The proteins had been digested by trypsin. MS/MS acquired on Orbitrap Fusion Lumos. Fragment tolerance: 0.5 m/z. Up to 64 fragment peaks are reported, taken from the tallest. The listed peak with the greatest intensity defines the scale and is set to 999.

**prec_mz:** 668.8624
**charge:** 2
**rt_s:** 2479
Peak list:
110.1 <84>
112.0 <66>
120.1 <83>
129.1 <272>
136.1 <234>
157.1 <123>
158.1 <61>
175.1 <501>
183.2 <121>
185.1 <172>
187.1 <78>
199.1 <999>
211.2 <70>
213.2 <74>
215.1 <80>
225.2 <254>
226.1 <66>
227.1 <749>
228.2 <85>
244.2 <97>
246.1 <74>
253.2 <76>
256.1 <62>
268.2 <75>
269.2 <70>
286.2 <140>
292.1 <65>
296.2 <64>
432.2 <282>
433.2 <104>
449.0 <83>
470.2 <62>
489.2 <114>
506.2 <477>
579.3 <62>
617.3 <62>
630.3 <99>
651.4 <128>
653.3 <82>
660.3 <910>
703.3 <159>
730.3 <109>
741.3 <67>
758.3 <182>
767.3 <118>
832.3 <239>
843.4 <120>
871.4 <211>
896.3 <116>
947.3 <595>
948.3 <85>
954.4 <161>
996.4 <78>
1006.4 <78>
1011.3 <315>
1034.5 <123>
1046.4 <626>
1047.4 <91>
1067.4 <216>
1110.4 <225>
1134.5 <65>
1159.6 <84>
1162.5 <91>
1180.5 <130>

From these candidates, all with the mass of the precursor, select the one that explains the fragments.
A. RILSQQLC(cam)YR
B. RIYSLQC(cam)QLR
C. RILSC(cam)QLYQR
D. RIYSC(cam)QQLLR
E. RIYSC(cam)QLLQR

It's C: RILSC(cam)QLYQR.

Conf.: 0.99
Peaks accounted for:
- a1, 129.1
- immonium Y, 136.1
- y1-H2O, 157.1
- y1, 175.1
- b2-NH3, 253.2
- b4, 470.2
- y4, 579.3
- b5, 630.3
- precursor-H2O²⁺, 660.3
- a6, 730.3
- b6-NH3, 741.3
- b6, 758.3
- a7, 843.4
- b7, 871.4
- y7, 954.4
- a8, 1006.4
- b8, 1034.5
- y8, 1067.4
- a9, 1134.5
- b9, 1162.5
- y9, 1180.5